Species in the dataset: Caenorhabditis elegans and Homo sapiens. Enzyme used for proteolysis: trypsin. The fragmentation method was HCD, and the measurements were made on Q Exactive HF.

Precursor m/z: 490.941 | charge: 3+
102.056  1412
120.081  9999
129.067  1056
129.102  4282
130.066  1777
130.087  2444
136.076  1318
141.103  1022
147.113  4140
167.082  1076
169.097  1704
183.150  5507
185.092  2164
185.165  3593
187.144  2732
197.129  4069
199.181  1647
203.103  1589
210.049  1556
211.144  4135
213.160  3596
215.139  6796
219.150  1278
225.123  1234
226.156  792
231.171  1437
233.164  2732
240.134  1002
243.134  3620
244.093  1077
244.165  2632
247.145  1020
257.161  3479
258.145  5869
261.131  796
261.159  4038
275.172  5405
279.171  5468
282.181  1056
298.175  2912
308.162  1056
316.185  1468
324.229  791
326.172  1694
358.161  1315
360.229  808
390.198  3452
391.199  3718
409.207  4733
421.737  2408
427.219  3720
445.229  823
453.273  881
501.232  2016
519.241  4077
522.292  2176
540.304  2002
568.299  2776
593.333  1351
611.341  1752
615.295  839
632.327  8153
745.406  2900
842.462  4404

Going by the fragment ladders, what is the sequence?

A precursor at m/z 490.941 with charge 3+ means a neutral mass of 1469.801 Da.

y-ion series, C-terminus onward, starting at 19.018 (water plus a proton):
y1 147.113: +128.095 = K
y2 275.172: +128.059 = Q
y3 390.198: +115.026 = D
y4 519.241: +129.043 = E
y5 632.327: +113.086 = L/I
y6 745.406: +113.079 = L/I
y7 842.462: +97.056 = P
From the last y ion to the whole peptide (MH+): 628.35 = an unresolved gap

b-ion ladder, read starting at the N-terminus, from a single proton (1.007):
b2 243.134: +242.127 = a gap that fits E + L/I, or K + N (order open)
b4 445.229: +202.095 = a gap that fits A + M, or T + T (order open)

Joining the ladders at b 445.229 and y 842.462: 184.12 = a gap that fits A + L/I (order open)

The steps fix [242.127 Da][202.095 Da][184.12 Da]PLLEDQK, where a mass stands for residues that they leave open. Mass does not tell L from I, so L stands for either.

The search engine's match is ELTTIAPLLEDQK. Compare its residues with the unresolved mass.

242.127 Da is EL, whose residues add up to 242.127.
202.095 Da is TT, whose residues add up to 202.095.
184.12 Da is IA, whose residues add up to 184.121.
The peptide's calculated mass is 1469.798 Da.

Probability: 0.99
Assignments: y1+ at 147.113, y2+ at 275.172, y3+ at 390.198, y4+ at 519.241, y5+ at 632.327, y6+ at 745.406, y7+ at 842.462, y7++ at 421.737, b2+ at 243.134, b4+ at 445.229, y1-H2O+ at 129.102, y1-NH3+ at 130.087, y2-H2O+ at 257.161, y2-NH3+ at 258.145, y4-H2O+ at 501.232, y5-NH3+ at 615.295, b2-H2O+ at 225.123, b3-H2O+ at 326.172, b4-H2O+ at 427.219, b5-H2O+ at 540.304, b6-H2O+ at 611.341, a1+ at 102.056, a2+ at 215.139, a3+ at 316.185, AP-CO internal at 141.103, AP internal at 169.097, PL-CO internal at 183.150, TT-H2O internal at 185.092, TT internal at 203.103, PL internal at 211.144, DQ internal at 244.093, IAP internal at 282.181, PLL internal at 324.229, LED internal at 358.161, PLLE internal at 453.273, PLLED internal at 568.299